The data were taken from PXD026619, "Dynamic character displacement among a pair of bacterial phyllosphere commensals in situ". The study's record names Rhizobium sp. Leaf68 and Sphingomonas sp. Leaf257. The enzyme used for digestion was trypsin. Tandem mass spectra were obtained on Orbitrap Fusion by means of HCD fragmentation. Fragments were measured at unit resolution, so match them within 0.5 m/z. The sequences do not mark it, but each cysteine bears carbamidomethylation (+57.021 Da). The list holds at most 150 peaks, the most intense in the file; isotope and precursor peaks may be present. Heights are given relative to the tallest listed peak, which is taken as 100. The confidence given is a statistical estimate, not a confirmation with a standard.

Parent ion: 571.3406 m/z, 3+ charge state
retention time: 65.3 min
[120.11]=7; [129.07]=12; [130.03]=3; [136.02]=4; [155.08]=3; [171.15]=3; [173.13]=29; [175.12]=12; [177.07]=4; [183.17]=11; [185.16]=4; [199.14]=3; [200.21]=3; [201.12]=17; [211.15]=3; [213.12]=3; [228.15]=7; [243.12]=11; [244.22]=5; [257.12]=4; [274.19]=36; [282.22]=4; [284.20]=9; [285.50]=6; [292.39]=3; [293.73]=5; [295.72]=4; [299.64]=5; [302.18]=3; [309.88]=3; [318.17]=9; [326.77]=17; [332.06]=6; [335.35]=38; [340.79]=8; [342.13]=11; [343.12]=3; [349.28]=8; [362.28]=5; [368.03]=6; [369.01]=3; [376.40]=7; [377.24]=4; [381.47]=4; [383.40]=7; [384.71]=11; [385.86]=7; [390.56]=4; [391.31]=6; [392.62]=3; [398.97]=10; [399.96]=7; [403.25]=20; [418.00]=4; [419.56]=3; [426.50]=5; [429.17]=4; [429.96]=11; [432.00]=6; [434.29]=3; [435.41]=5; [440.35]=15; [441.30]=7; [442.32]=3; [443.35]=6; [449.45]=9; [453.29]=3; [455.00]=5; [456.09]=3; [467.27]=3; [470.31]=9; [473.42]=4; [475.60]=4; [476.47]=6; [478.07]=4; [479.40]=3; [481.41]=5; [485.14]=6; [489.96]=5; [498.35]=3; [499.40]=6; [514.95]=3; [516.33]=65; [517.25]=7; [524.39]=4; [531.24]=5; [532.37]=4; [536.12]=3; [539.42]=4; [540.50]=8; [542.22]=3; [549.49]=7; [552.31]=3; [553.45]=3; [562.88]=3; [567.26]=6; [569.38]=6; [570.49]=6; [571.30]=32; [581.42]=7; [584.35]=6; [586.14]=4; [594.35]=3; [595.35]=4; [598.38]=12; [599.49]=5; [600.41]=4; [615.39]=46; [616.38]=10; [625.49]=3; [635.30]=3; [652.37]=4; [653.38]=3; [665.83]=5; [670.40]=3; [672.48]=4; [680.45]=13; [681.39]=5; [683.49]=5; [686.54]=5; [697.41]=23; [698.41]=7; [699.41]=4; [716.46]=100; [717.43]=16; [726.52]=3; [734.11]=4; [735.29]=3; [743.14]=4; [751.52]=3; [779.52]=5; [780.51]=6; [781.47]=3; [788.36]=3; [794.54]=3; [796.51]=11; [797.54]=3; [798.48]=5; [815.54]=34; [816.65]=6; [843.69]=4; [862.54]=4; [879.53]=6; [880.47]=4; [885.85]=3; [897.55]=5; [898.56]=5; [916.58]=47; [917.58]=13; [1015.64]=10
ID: LNKNQVVTVTVLEVR [confident, 99%]
PTMs: none
Monoisotopic mass: 1710.9992 Da
Error: +0.4 ppm
Backbone bonds with an ion: 12 of 14
From protein: 30S ribosomal protein S1 (rpsA, A0A147J5T8)
Measured neutral mass: 1711.000 Da
Order not fixed by the main ion series: L1-N2, K3-N4
Peak assignments: 175.12: y1, 228.15: b2, 274.19: y2, 398.97: b7^2, 403.25: y3, 440.35: b8-H2O^2, 449.45: b8^2, 470.31: b4, 516.33: y4, 517.25: y4 M+1, 540.50: b10-H2O^2, 598.38: b5, 599.49: b5 M+1, 615.39: y5, 616.38: y5 M+1, 680.45: b6-NH3, 681.39: b6-NH3 M+1, 697.41: b6, 716.46: y6, 717.43: y6 M+1, 796.51: b7, 815.54: y7, 816.65: y7 M+1, 897.55: b8, 916.58: y8, 917.58: y8 M+1, 1015.64: y9